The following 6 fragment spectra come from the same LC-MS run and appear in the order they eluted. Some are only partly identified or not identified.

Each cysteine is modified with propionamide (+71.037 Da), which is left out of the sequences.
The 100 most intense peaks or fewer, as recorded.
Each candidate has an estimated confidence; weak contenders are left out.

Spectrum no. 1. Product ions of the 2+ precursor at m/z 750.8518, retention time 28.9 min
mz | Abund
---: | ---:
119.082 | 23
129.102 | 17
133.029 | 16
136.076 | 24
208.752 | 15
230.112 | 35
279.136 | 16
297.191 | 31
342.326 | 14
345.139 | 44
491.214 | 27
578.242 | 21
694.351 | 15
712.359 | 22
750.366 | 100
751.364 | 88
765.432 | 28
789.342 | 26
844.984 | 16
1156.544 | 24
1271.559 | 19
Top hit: TQDPAKAPNSPDM(ox)L
ID confidence: 90%
Next best: nothing close
Chemical formula: C62H101N17O24S
Calculated monoisotopic mass: 1499.6926 Da
Neutral mass: 1499.689 Da
Termini: one end was not made by the enzyme
Annotation: b3 at 345.139, b2 at 230.112, int. PAK at 297.191, y4 at 491.214, y7 at 789.342, b7 at 712.359, y5 at 578.242, y2 at 279.136, b7-H2O at 694.351

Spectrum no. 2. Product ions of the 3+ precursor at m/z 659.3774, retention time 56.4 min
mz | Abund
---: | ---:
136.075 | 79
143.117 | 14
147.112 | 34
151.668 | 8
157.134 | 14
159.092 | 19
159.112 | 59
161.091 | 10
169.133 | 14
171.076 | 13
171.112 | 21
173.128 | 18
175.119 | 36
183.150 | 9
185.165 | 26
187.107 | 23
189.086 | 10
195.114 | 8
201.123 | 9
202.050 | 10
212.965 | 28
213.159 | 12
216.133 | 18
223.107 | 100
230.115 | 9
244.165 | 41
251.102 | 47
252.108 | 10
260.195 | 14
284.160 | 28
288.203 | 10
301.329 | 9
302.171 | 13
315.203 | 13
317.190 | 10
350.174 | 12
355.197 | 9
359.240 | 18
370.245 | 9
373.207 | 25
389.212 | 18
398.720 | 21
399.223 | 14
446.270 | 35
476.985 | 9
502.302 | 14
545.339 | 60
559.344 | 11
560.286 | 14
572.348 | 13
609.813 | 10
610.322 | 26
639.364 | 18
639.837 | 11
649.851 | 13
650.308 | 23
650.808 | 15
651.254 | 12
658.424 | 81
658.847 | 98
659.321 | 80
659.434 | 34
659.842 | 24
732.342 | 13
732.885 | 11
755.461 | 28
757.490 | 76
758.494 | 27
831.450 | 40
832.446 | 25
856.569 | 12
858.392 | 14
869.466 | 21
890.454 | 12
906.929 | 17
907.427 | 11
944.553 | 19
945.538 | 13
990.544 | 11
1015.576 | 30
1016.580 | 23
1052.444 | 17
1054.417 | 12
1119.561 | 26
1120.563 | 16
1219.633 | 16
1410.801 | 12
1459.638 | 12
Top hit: SYVSKPTLNEVVIVSAIR with an M+1 precursor
ID confidence: 99%
Next best: nothing close
Chemical formula: C89H151N23O27
Calculated monoisotopic mass: 1974.1150 Da
Neutral mass: 1975.110 Da (M+1 peak)
Annotation: a2 at 223.107, imm. Y at 136.075, y7 at 757.490, y5 at 545.339, b2 at 251.102, y1 at 175.119, y4 at 446.270, y7 iso1 at 758.494, b10 at 1119.561, y17^2+ at 944.553, y3 at 359.240, b10 iso1 at 1120.563, b10^2+ at 560.286, int. VSK at 315.203, y8 at 856.569, b3 at 350.174, b2 iso1 at 252.108, b11^2+ at 609.813, y2 at 288.203, y7-H2O^2+ at 370.245

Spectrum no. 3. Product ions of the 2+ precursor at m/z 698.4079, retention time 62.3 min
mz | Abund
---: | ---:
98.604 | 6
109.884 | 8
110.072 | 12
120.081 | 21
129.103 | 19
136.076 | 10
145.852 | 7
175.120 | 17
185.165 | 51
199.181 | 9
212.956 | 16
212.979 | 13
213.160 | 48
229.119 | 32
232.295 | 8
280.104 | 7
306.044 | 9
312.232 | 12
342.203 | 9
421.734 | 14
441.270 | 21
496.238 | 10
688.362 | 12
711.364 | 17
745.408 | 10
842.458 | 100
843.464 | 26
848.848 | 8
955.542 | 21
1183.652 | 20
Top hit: IVVELPPSVN(deam)SKL
ID confidence: 80%
Next best: nothing close
Neutral mass: 1394.801 Da
Annotation: y8 at 842.458, a2 at 185.165, b2 at 213.160, int. VE at 229.119, y8 iso1 at 843.464, y9 at 955.542, b4 at 441.270, y11 at 1183.652, y8^2+ at 421.734, b3 at 312.232, int. PPSVN(deam) at 496.238, y7 at 745.408, int. VEL at 342.203

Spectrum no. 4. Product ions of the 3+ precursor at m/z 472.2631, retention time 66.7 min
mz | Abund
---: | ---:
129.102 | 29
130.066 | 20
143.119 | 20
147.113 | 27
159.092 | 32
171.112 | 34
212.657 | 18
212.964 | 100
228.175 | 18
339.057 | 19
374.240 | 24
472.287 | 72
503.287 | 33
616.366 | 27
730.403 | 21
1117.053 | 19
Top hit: VALVDWNLEAGVK with an M+1 precursor
ID confidence: 99%
Next best: nothing close
Chemical formula: C65H104N16O19
Calculated monoisotopic mass: 1412.7664 Da
Neutral mass: 1413.767 Da (M+1 peak)
Annotation: b2 at 171.112, y5 at 503.287, imm. W at 159.092, y1-H2O at 129.102, y6 at 616.366, y1 at 147.113, y4 at 374.240, y7 at 730.403, a2 at 143.119

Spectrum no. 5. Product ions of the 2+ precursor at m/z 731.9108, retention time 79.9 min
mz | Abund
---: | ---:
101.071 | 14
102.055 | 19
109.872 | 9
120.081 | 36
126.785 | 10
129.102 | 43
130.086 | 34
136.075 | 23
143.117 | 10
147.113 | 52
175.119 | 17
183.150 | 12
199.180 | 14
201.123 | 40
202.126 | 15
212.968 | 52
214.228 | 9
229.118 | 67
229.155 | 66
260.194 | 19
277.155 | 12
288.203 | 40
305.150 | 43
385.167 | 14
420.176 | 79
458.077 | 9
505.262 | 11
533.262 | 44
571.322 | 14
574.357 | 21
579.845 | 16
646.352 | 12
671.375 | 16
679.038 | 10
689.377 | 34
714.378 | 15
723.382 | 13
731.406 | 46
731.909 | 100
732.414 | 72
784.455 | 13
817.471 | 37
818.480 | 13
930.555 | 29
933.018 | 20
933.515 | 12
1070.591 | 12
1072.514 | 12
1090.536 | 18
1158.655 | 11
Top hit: (fo)-YLDLLKDSNLIK
ID confidence: 85%
Next best: nothing close
Chemical formula: C67H111N15O21
Calculated monoisotopic mass: 1461.8079 Da
Neutral mass: 1461.807 Da
Annotation: precursor^2+ at 731.909, b3 at 420.176, precursor^2+ iso1 at 732.414, int. LD at 229.118, y1 at 147.113, b4 at 533.262, b2 at 305.150, y1-H2O at 129.102, int. LD-CO at 201.123, y7 at 817.471, y6 at 689.377, y1-NH3 at 130.086, y8 at 930.555, imm. Y at 136.075, y5 at 574.357, y2 at 260.194, b9 at 1090.536, y10^2+ at 579.845, y6-H2O at 671.375, y10-NH3^2+ at 571.322, y7 iso1 at 818.480, precursor-NH3^2+ at 723.382, b9-H2O at 1072.514, a2 at 277.155, b5 at 646.352, a4 at 505.262, y10 at 1158.655

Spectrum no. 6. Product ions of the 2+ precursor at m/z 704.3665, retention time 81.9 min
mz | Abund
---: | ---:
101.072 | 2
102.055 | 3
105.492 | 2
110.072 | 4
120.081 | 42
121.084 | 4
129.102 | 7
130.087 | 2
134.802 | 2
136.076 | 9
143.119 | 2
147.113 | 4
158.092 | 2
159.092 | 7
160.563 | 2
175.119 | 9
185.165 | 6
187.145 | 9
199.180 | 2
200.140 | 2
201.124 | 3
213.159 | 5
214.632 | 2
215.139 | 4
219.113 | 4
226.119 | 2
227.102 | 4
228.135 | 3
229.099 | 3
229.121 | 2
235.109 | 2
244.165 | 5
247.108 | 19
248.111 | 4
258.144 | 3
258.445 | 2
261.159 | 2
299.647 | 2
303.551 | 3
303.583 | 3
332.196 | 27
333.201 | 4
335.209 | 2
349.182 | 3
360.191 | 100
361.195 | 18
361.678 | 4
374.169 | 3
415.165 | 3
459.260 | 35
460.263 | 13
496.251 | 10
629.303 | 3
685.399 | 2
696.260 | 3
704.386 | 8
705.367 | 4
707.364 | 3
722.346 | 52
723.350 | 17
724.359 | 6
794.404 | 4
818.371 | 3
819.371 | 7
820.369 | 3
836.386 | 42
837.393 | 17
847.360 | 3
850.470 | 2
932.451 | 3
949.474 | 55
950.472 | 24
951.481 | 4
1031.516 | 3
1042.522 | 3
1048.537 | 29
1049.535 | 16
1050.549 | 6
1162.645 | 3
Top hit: (fo)-AFIVLNPEFSSR
ID confidence: 90%
Next best: nothing close
Chemical formula: C65H98N16O19
Calculated monoisotopic mass: 1406.7194 Da
Neutral mass: 1406.718 Da
Annotation: b3 at 360.191, y8 at 949.474, y6 at 722.346, imm. F at 120.081, y7 at 836.386, b4 at 459.260, y9 at 1048.537, a3 at 332.196, y8 iso1 at 950.472, b2 at 247.108, b3 iso1 at 361.195, y6 iso1 at 723.350, y7 iso1 at 837.393, y9 iso1 at 1049.535, b4 iso1 at 460.263, y4 at 496.251, y1 at 175.119, int. IV-CO at 185.165, y6 iso2 at 724.359, int. IV at 213.159, imm. F iso1 at 121.084, a2 at 219.113, b2 iso1 at 248.111, a3 iso1 at 333.201, int. PE at 227.102, y8 iso2 at 951.481, y6^2+ at 361.678, int. LN at 228.135, y3 at 349.182, b2-H2O at 229.099, y9-NH3 at 1031.516, int. PEF at 374.169, imm. E at 102.055, y7-H2O at 818.371, b9-NH3 at 1042.522, y8-NH3 at 932.451, y1-NH3 at 158.092, int. LN-CO at 200.140, int. FS at 235.109, int. FI at 261.159

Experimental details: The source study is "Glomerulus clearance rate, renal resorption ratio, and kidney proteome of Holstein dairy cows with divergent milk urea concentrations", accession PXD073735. This one is from Bos taurus. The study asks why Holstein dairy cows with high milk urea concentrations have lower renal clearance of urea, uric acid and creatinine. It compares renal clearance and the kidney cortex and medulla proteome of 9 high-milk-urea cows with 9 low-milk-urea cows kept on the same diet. Sample conditions: strain: German Holstein; material: kidney cortex and medulla; medium: total mixed ration, 15% crude protein. Proteins were cut into peptides with trypsin. Mass spectrometer used: Q Exactive HF.